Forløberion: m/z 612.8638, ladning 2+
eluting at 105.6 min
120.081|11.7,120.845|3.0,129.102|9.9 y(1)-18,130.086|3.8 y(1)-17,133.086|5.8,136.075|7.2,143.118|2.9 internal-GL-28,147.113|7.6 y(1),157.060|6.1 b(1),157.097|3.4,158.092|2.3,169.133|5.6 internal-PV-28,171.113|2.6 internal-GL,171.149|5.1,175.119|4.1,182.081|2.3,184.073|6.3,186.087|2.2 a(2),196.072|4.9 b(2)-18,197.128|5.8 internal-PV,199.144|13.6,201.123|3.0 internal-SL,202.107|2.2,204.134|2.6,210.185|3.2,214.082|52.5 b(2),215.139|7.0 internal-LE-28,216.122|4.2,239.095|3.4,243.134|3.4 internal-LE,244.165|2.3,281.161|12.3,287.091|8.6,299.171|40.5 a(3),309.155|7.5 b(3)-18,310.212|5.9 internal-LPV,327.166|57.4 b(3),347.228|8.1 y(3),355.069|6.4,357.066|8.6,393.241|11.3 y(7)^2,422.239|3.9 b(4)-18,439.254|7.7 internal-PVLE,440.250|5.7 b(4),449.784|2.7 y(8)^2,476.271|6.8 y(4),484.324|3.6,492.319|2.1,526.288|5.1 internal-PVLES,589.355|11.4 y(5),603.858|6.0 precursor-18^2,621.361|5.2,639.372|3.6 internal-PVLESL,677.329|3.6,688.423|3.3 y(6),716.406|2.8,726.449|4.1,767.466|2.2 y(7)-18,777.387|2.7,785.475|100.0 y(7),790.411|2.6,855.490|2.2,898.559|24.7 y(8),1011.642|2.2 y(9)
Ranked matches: {"[Formyl]-QGLLPVLESLK": 0.90}
Modifications: formylation on the N-terminus
Chemical formula: C56H97N13O17
Calculated monoisotopic mass: 1223.7125 Da
Cleavages seen: 9 of 10
Precursor neutral mass: 1223.713 Da
Residues the ladder does not order: S9-L10

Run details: Origin (species): Homo sapiens. Sample details: strain: LX-2; material: hepatic stellate cell lysate (in vitro labeling); comparison: 10 µM DP-PT probe versus 10 µM DP-PT probe plus 50 µM DP. The protease used was trypsin. Spectra from Q Exactive, fragmentation method HCD.